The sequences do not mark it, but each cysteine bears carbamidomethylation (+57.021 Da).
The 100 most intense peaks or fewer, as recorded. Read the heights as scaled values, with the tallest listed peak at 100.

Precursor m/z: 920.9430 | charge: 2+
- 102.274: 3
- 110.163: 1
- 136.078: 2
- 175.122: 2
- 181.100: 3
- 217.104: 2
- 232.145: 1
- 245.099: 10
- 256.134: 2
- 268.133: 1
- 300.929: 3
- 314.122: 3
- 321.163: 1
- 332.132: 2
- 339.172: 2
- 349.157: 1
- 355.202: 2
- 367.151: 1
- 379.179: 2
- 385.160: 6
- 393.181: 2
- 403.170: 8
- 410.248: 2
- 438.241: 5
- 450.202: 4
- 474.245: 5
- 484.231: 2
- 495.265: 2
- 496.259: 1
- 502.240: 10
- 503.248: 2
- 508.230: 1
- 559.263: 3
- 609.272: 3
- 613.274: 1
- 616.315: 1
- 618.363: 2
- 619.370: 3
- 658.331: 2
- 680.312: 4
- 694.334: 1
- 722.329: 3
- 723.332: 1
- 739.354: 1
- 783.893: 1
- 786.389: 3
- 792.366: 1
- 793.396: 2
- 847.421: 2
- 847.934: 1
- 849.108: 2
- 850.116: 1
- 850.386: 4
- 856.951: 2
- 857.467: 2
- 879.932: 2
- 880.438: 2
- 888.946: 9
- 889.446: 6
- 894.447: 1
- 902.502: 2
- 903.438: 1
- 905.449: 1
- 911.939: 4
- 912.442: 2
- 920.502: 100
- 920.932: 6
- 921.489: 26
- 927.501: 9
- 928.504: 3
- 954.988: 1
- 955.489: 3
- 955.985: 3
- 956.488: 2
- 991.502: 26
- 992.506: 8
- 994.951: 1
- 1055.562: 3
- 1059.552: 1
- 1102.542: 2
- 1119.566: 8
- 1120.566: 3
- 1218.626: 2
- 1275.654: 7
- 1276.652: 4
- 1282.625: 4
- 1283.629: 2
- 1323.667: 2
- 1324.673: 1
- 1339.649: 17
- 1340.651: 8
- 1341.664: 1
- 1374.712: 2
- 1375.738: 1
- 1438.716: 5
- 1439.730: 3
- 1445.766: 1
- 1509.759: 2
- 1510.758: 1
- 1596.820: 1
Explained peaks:
immonium Y: 136.078
y1: 175.122
b2-CH4SO: 181.100
a2: 217.104
y2: 232.145
b2: 245.099
internal-PSA: 256.134
b3-CH4SO: 268.133
b3-H2O: 314.122
b3: 332.132
b4-CH4SO: 339.172
internal-GYQ: 349.157
internal-PSAV: 355.202
y3: 379.179
b4-H2O: 385.160
b4: 403.170
b5-CH4SO: 438.241
a5: 474.245
b5-H2O: 484.231
b6-CH4SO: 495.265
y9++: 496.259
b5: 502.240
b5 iso1: 503.248
y4: 508.230
b6: 559.263
y5: 609.272
y6-CH4SO: 616.315
b7-CH4SO: 658.331
y6: 680.312
a7: 694.334
b7: 722.329
b7 iso1: 723.332
b8-CH4SO: 786.389
y7: 793.396
y16++: 847.421
b8: 850.386
p-CH4SO++: 888.946
p-CH4SO++ iso1: 889.446
y8: 894.447
p-H2O++: 911.939
p-H2O++ iso1: 912.442
y9-CH4SO: 927.501
y9-CH4SO iso1: 928.504
y9: 991.502
y9 iso1: 992.506
y10-CH4SO: 1055.562
y10-NH3: 1102.542
y10: 1119.566
y10 iso1: 1120.566
y11-CH4SO: 1218.626
y12-CH4SO: 1275.654
y12-CH4SO iso1: 1276.652
y11: 1282.625
y11 iso1: 1283.629
y12: 1339.649
y12 iso1: 1340.651
y12 iso2: 1341.664
y13-CH4SO: 1374.712
y13: 1438.716
y13 iso1: 1439.730
y14-CH4SO: 1445.766
y14: 1509.759
y14 iso1: 1510.758
Potential peptides:
* M(ox)PSAVGYQPTLATEM(ox)GR 0.99
Modifications: oxidation on M1 and oxidation on M15
Error: +11.9 ppm
Explained intensity: 56%
Bond coverage: 16 of 16
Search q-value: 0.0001
Precursor neutral mass: 1839.871 Da

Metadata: Cells lysed in 8 M urea by bead beating, reduced (DTT), alkylated (chloroacetamide), trypsin digested, desalted; nanoLC C18 50 min gradient on Q Exactive HF-X, DDA, HCD, positive mode, label-free quantification. The sample: material: bacterial cells; medium: meat simulation medium; time: exponential growth phase. enzyme=trypsin. These are HCD spectra acquired on Q Exactive HF-X.